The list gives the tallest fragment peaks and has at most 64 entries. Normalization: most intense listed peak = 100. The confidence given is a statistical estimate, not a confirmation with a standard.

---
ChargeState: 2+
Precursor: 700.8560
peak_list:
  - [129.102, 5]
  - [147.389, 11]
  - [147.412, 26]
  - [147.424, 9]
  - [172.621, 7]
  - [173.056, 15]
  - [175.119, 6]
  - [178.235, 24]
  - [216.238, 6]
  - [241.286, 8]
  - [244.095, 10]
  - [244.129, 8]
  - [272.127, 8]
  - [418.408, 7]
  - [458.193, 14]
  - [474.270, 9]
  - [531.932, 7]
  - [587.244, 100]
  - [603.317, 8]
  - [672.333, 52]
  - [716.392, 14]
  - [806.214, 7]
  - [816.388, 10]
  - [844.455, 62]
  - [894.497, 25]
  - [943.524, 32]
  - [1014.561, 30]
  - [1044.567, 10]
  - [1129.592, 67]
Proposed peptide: DGVDAVQLEALDR (confident)
Mods: none
Share of listed intensity explained: 46%
Cleavages seen: 9 of 12
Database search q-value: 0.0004
Peak annotations:
175.12  y1
474.27  y4
603.32  y5
716.39  y6
844.46  y7
943.52  y8
1014.56  y9
1129.59  y10
173.06  b2
272.13  b3
458.19  b5
244.13  a3

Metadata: The study's record names Spodoptera frugiperda and Trichoplusia ni. The sample: strain: High Five; material: cells; extract: tryptic peptides, high pH reversed-phase prefractionated; method: MaxQuant Andromeda peak list, HCD FTMS. Proteins were subjected to digestion with trypsin. Charge deconvolution was applied to those fragments whose charge was readable.